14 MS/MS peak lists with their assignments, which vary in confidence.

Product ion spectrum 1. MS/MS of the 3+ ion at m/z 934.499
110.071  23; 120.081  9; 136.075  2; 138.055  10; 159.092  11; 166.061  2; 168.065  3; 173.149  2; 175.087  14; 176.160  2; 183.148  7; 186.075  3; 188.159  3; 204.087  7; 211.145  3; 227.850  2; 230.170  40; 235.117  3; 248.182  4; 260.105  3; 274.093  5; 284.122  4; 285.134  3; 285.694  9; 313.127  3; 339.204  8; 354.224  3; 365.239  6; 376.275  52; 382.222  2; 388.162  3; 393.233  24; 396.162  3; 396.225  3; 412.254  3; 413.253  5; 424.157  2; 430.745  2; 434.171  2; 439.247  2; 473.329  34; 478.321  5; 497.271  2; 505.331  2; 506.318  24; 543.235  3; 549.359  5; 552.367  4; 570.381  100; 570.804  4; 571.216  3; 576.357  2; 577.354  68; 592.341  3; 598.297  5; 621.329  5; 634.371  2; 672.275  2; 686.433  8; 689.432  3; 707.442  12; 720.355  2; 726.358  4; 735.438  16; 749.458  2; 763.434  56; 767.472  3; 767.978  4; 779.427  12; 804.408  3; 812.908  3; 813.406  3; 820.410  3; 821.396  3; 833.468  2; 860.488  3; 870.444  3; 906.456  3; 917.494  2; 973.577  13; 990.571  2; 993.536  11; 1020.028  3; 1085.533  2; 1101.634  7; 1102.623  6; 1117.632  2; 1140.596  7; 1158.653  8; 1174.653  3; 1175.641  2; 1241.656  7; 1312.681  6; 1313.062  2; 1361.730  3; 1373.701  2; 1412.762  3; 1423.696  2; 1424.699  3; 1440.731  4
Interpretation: not identified
Neutral mass: 2800.475 Da

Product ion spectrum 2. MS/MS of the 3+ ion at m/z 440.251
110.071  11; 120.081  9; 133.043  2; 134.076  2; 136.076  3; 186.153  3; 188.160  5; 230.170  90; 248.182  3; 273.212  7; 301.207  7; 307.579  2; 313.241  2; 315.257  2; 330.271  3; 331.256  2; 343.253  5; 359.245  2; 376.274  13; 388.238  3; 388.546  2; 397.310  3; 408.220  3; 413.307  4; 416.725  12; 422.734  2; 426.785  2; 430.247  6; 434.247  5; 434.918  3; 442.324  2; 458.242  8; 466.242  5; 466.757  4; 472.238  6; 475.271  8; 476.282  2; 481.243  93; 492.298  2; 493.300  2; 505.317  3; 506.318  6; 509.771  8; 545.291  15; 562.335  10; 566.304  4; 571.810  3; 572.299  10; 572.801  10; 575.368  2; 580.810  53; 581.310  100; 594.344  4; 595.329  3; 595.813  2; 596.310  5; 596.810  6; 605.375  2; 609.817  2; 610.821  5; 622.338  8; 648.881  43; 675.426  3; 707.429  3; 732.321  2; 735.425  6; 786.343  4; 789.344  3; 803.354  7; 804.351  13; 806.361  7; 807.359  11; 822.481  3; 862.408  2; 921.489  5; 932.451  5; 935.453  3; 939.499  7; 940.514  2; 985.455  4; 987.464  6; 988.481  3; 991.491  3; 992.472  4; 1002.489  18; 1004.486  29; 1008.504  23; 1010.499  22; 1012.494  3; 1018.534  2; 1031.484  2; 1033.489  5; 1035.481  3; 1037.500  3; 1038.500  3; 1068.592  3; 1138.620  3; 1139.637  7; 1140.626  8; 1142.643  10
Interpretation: [TMT6plex]-ASSFLGEK[TMT6plex] with a sodium ion in place of a proton (+21.982 Da) (unlocalised) (confidence 40%)
Neutral mass: 1317.731 Da
Peaks accounted for: {"230.17": "intact tag", "376.27": "y1", "120.08": "immonium F", "475.27": "b3", "509.77": "y7++", "622.34": "b4", "301.21": "b1", "273.21": "a1", "735.43": "b5", "434.25": "precursor-H2O+++", "566.30": "y3-H2O", "594.34": "a4", "707.43": "a5", "388.24": "b2", "1018.53": "y7", "359.25": "y1-NH3"}

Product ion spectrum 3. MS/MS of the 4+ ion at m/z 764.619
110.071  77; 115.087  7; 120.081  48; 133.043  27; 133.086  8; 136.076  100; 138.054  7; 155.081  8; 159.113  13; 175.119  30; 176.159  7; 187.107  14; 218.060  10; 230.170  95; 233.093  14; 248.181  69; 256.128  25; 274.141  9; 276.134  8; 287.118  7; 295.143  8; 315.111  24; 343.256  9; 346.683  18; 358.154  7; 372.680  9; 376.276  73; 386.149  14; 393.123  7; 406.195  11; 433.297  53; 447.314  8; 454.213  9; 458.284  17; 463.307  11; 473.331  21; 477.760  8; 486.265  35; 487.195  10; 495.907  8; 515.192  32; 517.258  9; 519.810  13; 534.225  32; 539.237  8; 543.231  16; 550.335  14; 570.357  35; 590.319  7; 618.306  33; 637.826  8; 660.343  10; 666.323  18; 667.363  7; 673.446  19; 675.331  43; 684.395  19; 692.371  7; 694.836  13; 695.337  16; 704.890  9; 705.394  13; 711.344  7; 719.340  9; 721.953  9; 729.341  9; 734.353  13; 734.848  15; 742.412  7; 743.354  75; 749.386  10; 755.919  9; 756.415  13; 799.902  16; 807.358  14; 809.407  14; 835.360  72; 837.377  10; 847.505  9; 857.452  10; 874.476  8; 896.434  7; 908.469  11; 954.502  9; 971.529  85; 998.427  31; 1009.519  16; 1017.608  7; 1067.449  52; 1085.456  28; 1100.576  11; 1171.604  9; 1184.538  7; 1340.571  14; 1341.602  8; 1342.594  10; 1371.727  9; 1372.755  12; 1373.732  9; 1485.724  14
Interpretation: [TMT6plex]-DLC[Carbamidomethyl]GC[Carbamidomethyl]YSVSSVLPGC[Carbamidomethyl]AEPW[Trp->Kynurenin]NHGK[TMT6plex] (confidence 90%)
Elemental formula: C125[13C]8H205N33[15N]2O41S3
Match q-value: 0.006
Protein: Immunoglobulin heavy constant alpha 1 (IGHA1, P01876)
Residues: 178-200
Species: Homo sapiens
Neutral mass: 3054.447 Da
Peaks accounted for: {"136.08": "immonium Y", "230.17": "intact tag", "971.53": "y6", "110.07": "immonium H", "743.35": "y11++", "376.28": "y1", "835.36": "b5", "433.30": "y2", "1067.45": "b7-H2O", "675.33": "b4", "486.27": "y6++", "570.36": "y3", "618.31": "b3", "515.19": "int. PGC[Carbamidomethyl]AE", "998.43": "b6", "1085.46": "b7", "133.04": "immonium C(cam)", "256.13": "int. SVS-H2O", "315.11": "int. PGC[Carbamidomethyl]", "684.40": "y4", "666.32": "y9++", "458.28": "b2", "799.90": "y12++", "695.34": "y10++ isotope", "734.85": "y11-NH3++", "1485.72": "y11", "1340.57": "b22++", "187.11": "int. SV", "386.15": "int. PGC[Carbamidomethyl]A", "159.11": "int. SV-CO", "694.84": "y10++", "734.35": "y11-H2O++", "1100.58": "y7", "857.45": "y5-NH3", "218.06": "int. C[Carbamidomethyl]G", "954.50": "y6-NH3", "1171.60": "y8", "274.14": "int. SVS", "874.48": "y5", "155.08": "int. PG", "495.91": "y11+++", "477.76": "y6-NH3++", "539.24": "int. PW[Trp->Kynurenin]NH", "590.32": "a3", "1184.54": "b8", "667.36": "y4-NH3"}

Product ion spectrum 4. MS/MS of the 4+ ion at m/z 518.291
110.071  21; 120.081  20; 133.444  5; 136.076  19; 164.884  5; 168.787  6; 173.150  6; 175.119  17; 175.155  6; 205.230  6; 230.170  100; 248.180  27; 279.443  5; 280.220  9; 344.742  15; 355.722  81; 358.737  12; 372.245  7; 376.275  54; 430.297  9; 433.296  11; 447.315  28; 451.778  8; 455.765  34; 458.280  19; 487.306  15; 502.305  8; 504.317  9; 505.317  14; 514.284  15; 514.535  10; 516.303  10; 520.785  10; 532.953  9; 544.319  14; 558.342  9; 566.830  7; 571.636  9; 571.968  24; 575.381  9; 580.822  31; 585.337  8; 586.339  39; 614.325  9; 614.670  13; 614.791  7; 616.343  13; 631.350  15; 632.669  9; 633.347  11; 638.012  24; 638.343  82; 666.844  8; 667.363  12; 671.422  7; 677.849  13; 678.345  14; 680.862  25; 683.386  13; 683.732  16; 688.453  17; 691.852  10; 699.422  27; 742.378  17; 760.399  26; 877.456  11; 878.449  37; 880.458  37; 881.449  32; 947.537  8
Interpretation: [TMT6plex]-K[TMT6plex]EWEEAELQAK[TMT6plex] with a sodium ion in place of a proton (+21.982 Da); the site is not settled (confidence 90%)
Protein: Amyloid beta precursor like protein 2 (APLP2, Q06481)
Residues: 410-420
Species: Homo sapiens
Neutral mass: 2069.135 Da
Peaks accounted for: {"230.17": "intact tag", "376.28": "y1", "455.77": "y6++", "580.82": "b5++", "447.32": "y2", "742.38": "y10++", "688.45": "y4", "678.35": "y9++ isotope", "677.85": "y9++", "616.34": "b6++", "358.74": "b2++", "516.30": "b4++", "691.85": "b7++", "558.34": "y3-NH3", "575.38": "y3", "451.78": "b3++", "671.42": "y4-NH3"}

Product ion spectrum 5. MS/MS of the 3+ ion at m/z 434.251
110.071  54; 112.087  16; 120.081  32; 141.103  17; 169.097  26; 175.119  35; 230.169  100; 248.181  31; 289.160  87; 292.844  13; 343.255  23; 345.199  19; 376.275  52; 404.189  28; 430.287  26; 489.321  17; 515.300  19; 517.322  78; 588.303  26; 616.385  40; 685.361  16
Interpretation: [TMT6plex]-ISSVPAIN[Deamidated]NR (confidence 90%); alternatively [TMT6plex]-ISSVPAINN[Deamidated]R (confidence 10%)
Elemental formula: C53[13C]4H98N15[15N]O18
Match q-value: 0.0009
Protein: Prolargin (PRELP, P51888)
Residues: 303-312
Species: Homo sapiens
Neutral mass: 1299.731 Da
Peaks accounted for for the first candidate: {"230.17": "intact tag", "289.16": "y2", "517.32": "b3", "616.39": "b4", "175.12": "y1", "404.19": "y3", "430.29": "b2", "588.30": "y5", "169.10": "int. PA", "343.26": "b1", "141.10": "int. PA-CO", "489.32": "a3", "112.09": "immonium R-NH3", "685.36": "y6"}

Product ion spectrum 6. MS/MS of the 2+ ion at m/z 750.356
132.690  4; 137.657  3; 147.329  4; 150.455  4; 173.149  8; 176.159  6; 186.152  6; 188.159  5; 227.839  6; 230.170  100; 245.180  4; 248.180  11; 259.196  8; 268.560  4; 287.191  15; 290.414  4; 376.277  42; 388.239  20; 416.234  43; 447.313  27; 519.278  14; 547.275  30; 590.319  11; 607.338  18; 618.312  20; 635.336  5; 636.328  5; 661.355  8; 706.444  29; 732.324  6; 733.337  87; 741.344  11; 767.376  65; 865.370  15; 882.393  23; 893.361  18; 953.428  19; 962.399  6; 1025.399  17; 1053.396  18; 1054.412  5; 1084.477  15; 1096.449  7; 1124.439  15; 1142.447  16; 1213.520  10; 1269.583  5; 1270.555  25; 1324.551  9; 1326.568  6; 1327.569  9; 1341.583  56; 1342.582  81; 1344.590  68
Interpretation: [TMT6plex]-GEMADC[Carbamidomethyl]C[Carbamidomethyl]AK[TMT6plex] (confidence 99%)
Elemental formula: C54[13C]8H104N14[15N]2O20S3
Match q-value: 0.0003
Protein: Albumin (ALB, P02768)
Residues: 109-117
Species: Homo sapiens
Neutral mass: 1498.697 Da
Peaks accounted for: {"230.17": "intact tag", "733.34": "b5", "767.38": "y4", "416.23": "b2", "376.28": "y1", "547.28": "b3", "447.31": "y2", "882.39": "y5", "388.24": "a2", "618.31": "b4", "953.43": "y6", "893.36": "b6", "1053.40": "b7", "607.34": "y3", "1025.40": "a7", "865.37": "y5-NH3", "287.19": "b1", "1084.48": "y7", "1124.44": "b8", "519.28": "a3", "590.32": "y3-NH3", "741.34": "precursor-H2O++", "1213.52": "y8", "259.20": "a1"}

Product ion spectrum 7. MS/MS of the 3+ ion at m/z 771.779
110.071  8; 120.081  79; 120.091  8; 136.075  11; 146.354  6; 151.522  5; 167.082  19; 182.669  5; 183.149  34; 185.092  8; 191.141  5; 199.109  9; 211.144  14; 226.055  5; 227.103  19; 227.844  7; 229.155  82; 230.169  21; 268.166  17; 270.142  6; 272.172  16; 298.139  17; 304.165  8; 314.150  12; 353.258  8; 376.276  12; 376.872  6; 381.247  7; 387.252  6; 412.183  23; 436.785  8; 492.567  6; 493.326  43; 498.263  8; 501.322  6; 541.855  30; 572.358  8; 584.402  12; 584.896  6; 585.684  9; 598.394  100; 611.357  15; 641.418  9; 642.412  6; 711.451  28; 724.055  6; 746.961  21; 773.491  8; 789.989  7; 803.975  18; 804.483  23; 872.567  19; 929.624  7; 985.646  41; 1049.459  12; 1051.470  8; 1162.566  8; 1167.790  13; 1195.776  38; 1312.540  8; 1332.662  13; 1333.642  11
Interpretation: [TMT6plex]-K[TMT6plex]GEVLPLPEANFPSFPL (confidence 99%)
Elemental formula: C105[13C]8H175N21[15N]2O28
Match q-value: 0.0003
Protein: Histidine-rich glycoprotein (HRG, P04196)
Residues: 466-482
Species: Homo sapiens
Neutral mass: 2312.315 Da
Peaks accounted for: {"598.39": "b7++", "229.16": "y2", "120.08": "immonium F", "493.33": "b5++", "985.65": "b5", "1195.78": "b7", "541.86": "b6++", "711.45": "b9++", "804.48": "b11++ isotope", "412.18": "int. PEAN", "746.96": "b10++", "230.17": "intact tag", "872.57": "b4", "227.10": "int. PE", "167.08": "int. PS-H2O", "803.98": "b11++", "298.14": "int. PEA", "211.14": "y2-H2O", "1167.79": "a7", "199.11": "int. PE-CO", "185.09": "int. PS", "773.49": "b3", "436.79": "b4++", "387.25": "b3++"}

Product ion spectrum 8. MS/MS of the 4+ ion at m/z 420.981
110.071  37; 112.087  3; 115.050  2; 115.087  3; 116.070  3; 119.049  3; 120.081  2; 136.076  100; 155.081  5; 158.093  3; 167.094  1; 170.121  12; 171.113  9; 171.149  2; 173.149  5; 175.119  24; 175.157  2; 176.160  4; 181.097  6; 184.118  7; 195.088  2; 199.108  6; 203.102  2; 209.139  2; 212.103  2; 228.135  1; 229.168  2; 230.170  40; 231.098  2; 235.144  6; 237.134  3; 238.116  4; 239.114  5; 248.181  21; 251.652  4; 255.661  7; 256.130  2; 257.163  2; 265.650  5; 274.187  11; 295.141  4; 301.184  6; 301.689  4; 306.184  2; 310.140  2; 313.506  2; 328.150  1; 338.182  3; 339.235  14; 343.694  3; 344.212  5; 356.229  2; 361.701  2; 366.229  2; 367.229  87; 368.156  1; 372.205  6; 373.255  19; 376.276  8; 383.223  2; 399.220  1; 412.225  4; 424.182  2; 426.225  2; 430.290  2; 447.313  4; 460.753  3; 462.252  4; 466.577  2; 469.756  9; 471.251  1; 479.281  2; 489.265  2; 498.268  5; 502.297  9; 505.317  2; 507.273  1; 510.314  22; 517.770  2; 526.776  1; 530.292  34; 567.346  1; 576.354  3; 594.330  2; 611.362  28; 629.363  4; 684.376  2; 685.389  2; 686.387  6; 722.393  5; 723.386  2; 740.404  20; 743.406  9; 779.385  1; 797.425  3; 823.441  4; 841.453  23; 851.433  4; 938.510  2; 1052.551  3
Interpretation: [TMT6plex]-HYVGGPTETHVVR (confidence 99%)
Elemental formula: C72[13C]4H118N21[15N]O21
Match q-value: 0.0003
Protein: Tripeptidyl-peptidase 1 (TPP1, O14773)
Residues: 140-152
Species: Homo sapiens
Neutral mass: 1679.895 Da
Peaks accounted for: {"136.08": "immonium Y", "367.23": "b1", "230.17": "intact tag", "110.07": "immonium H", "530.29": "b2", "611.36": "y5", "175.12": "y1", "841.45": "y7", "510.31": "y4", "740.40": "y6", "373.26": "y3", "339.24": "a1", "274.19": "y2", "743.41": "b5", "502.30": "a2", "469.76": "y8++", "171.11": "int. PT-CO", "255.66": "y4++", "184.12": "b1++", "686.39": "b4", "181.10": "int. PT-H2O", "372.21": "b5++", "199.11": "int. PT", "265.65": "b2++", "498.27": "y9++", "239.11": "int. TH", "155.08": "int. GP", "722.39": "y6-H2O", "629.36": "b3", "238.12": "int. GPT-H2O", "823.44": "y7-H2O", "462.25": "b7-H2O++", "412.23": "y7-H2O++", "338.18": "int. THV", "237.13": "int. HV", "158.09": "y1-NH3", "343.69": "b4++", "1052.55": "y10", "460.75": "y8-H2O++", "112.09": "immonium R-NH3", "209.14": "int. HV-CO", "203.10": "int. TE-CO", "310.14": "int. PTE-H2O", "212.10": "int. GGP", "313.51": "y8+++", "517.77": "y10-H2O++", "356.23": "y3-NH3", "361.70": "y6-H2O++", "257.16": "y2-NH3", "306.18": "y5++", "231.10": "int. TE", "256.13": "int. GPT", "594.33": "y5-NH3", "489.27": "y9-H2O++", "115.05": "int. GG", "938.51": "y8", "328.15": "int. PTE", "368.16": "int. ETH", "471.25": "b7++", "526.78": "y10++"}

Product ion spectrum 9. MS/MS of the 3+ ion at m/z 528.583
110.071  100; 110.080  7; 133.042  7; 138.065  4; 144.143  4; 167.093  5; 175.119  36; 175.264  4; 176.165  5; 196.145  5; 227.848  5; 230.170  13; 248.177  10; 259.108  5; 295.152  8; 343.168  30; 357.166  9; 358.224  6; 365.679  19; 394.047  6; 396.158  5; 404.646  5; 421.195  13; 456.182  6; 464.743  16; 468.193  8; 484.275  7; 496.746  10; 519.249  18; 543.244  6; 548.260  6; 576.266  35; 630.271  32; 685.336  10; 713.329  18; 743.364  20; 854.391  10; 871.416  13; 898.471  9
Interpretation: [TMT6plex]-Q[Deamidated]C[Carbamidomethyl]GHQISAC[Carbamidomethyl]HR (confidence 98%)
Elemental formula: C60[13C]4H103N22[15N]O20S2
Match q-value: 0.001
Protein: Plasma kallikrein (KLKB1, P03952)
Residues: 103-113
Species: Homo sapiens
Neutral mass: 1582.727 Da
Peaks accounted for: {"110.07": "immonium H", "175.12": "y1", "576.27": "b3", "630.27": "y5", "743.36": "y6", "519.25": "b2", "713.33": "b4", "871.42": "y7", "230.17": "intact tag", "421.20": "b5++", "854.39": "y7-NH3", "357.17": "b4++", "295.15": "y2-NH3", "133.04": "immonium C(cam)", "548.26": "a3", "543.24": "y4"}

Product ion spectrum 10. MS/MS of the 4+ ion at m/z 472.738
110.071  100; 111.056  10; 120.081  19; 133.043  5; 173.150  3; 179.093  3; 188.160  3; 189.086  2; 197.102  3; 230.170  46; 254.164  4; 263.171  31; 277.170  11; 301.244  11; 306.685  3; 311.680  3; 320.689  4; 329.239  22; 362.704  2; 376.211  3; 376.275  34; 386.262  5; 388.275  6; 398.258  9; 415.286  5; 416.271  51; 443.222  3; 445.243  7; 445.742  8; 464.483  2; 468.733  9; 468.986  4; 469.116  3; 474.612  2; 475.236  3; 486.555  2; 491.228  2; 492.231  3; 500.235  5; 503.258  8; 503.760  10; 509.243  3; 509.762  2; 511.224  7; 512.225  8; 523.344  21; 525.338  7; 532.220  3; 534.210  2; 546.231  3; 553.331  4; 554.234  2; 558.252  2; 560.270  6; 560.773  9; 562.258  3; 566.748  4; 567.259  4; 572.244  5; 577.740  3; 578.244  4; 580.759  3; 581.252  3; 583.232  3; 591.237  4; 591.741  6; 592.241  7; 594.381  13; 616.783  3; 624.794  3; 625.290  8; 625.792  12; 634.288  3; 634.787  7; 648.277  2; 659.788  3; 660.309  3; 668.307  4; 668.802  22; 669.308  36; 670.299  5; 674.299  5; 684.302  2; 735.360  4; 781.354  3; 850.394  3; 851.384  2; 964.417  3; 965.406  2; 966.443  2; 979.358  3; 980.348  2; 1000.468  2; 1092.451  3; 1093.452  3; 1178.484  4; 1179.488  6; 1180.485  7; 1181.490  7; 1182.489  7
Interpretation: [TMT6plex]-VSHSEDDC[Carbamidomethyl]LAFK[TMT6plex], carrying a sodium ion in place of a proton (+21.982 Da) at an undetermined site (confidence 90%)
Protein: Complement C3 (C3, P01024)
Residues: 1451-1462
Species: Homo sapiens
Neutral mass: 1886.923 Da
Peaks accounted for: {"110.07": "immonium H", "416.27": "b2", "230.17": "intact tag", "376.28": "y1", "329.24": "b1", "523.34": "y2", "120.08": "immonium F", "594.38": "y3", "301.24": "a1", "277.17": "b3++", "398.26": "b2-H2O", "511.22": "b7++", "525.34": "a3", "560.27": "y7++", "388.28": "a2", "133.04": "immonium C(cam)", "674.30": "b10-H2O++", "668.31": "y9++", "591.24": "b8++", "320.69": "b4++", "553.33": "b3", "624.79": "y8++", "492.23": "int. C[Carbamidomethyl]LAF", "311.68": "b4-H2O++", "469.12": "int. SED[Cation:Na]D", "659.79": "y9-NH3++"}

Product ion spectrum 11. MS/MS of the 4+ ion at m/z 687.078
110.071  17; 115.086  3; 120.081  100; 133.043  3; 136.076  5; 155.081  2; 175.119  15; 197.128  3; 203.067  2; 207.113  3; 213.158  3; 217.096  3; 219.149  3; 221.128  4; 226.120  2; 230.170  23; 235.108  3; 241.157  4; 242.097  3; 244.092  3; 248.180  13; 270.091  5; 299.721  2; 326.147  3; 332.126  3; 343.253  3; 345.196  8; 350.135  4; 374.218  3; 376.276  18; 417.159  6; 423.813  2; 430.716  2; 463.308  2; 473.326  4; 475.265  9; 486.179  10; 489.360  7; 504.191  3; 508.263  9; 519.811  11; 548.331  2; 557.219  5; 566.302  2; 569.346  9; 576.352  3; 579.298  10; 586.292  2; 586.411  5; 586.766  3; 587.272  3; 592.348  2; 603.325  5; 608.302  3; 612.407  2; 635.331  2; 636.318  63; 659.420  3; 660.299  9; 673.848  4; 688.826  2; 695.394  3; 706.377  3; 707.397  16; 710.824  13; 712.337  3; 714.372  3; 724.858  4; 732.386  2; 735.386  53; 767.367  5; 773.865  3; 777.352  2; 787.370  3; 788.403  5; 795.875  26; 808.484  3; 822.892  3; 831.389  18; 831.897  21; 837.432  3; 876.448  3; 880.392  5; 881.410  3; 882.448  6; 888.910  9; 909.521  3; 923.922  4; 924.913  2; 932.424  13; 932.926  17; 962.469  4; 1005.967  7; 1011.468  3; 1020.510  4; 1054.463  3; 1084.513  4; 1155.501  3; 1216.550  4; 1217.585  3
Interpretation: no peptide assigned
Neutral mass: 2744.283 Da

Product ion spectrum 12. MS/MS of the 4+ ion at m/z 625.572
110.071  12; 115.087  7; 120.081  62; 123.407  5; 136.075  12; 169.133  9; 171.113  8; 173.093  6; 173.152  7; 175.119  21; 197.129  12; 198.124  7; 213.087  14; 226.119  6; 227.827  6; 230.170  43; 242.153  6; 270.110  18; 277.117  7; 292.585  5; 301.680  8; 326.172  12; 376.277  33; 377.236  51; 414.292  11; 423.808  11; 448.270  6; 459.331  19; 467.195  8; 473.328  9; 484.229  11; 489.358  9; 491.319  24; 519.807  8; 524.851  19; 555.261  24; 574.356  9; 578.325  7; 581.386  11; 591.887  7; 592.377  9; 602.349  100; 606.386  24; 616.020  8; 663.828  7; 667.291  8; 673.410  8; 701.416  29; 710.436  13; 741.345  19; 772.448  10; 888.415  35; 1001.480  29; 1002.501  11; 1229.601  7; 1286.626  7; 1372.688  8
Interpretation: [TMT6plex]-FPQVAATGDGPDIIFWAH[Carbamidomethyl]DR (confidence 60%); alternatively [TMT6plex]-FPQVAATGDGPDIIFWAHD[Carbamidomethyl]R (confidence 15%)
Neutral mass: 2498.259 Da
Peaks accounted for for the first candidate: {"602.35": "b3", "120.08": "immonium F", "377.24": "b1", "230.17": "intact tag", "888.42": "y6", "701.42": "b4", "1001.48": "y7", "555.26": "y4", "175.12": "y1", "741.35": "y5", "270.11": "int. DGP", "213.09": "int. PD", "326.17": "int. PDI", "110.07": "immonium H", "484.23": "y3", "772.45": "b5", "574.36": "a3", "171.11": "int. VA", "467.20": "y3-NH3", "1229.60": "y9", "663.83": "y10++", "198.12": "int. PQ-CO", "226.12": "int. PQ", "173.09": "int. AT"}

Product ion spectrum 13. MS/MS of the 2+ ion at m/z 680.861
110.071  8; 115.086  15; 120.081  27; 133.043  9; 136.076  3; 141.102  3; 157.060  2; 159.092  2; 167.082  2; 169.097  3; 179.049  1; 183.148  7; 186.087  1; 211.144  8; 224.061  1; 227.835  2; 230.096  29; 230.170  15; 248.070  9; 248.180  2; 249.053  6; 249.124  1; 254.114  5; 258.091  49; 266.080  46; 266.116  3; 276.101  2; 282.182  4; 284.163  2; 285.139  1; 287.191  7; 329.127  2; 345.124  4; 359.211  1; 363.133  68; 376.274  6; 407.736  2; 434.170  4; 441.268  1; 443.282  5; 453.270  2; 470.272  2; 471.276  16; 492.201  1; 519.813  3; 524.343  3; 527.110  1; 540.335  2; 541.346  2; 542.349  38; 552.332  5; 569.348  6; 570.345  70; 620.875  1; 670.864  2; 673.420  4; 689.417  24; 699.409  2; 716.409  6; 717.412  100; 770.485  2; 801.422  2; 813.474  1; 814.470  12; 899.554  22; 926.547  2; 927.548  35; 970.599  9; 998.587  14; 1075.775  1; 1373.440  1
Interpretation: [TMT6plex]-GPSVFPLAPC[Carbamidomethyl]S (confidence 99%)
Elemental formula: C59[13C]4H98N13[15N]O17S
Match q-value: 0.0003
Neutral mass: 1359.707 Da
Peaks accounted for: {"717.41": "b5", "570.35": "b4", "363.13": "y3", "258.09": "int. PC[Carbamidomethyl]", "266.08": "y2", "542.35": "a4", "927.55": "b7", "230.10": "int. PC[Carbamidomethyl]-CO", "120.08": "immonium F", "689.42": "a5", "899.55": "a7", "471.28": "b3", "230.17": "intact tag", "998.59": "b8", "814.47": "b6", "248.07": "y2-H2O", "133.04": "immonium C(cam)", "211.14": "int. PL", "183.15": "int. PL-CO", "287.19": "b1", "552.33": "b4-H2O", "443.28": "a3", "434.17": "y4", "282.18": "int. PLA", "345.12": "y3-H2O", "141.10": "int. AP-CO", "169.10": "int. AP", "453.27": "b3-H2O", "329.13": "int. APC[Carbamidomethyl]", "284.16": "int. PSV"}

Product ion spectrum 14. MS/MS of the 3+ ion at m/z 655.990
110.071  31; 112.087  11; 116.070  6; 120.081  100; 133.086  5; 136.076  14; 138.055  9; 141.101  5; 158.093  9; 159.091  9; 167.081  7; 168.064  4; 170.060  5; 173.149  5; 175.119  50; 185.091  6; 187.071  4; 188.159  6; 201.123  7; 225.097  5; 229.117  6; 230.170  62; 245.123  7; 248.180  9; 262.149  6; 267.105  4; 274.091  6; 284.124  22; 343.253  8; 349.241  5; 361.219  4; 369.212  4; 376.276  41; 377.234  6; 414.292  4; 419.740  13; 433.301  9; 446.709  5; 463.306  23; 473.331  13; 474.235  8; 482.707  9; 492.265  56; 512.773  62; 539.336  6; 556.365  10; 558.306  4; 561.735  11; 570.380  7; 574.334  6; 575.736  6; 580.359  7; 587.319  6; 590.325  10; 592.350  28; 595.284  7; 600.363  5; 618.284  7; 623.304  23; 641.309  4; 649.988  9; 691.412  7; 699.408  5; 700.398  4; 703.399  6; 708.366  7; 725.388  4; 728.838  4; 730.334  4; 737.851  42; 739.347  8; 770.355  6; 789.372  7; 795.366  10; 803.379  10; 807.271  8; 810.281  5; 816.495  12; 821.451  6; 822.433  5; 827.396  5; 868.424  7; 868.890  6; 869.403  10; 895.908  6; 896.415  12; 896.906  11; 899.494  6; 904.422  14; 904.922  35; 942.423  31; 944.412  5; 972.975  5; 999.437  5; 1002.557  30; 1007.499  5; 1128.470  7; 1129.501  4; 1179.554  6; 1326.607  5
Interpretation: no reliable match
Neutral mass: 1964.948 Da

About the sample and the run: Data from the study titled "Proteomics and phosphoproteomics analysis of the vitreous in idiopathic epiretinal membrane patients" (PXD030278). The analysed material came from Homo sapiens. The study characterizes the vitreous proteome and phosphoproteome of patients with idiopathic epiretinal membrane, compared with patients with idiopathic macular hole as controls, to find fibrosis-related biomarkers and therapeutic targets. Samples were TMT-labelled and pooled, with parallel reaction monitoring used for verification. Conditions of this sample: material: vitreous humor. Enzyme: trypsin. These are HCD spectra acquired on Orbitrap Exploris 480.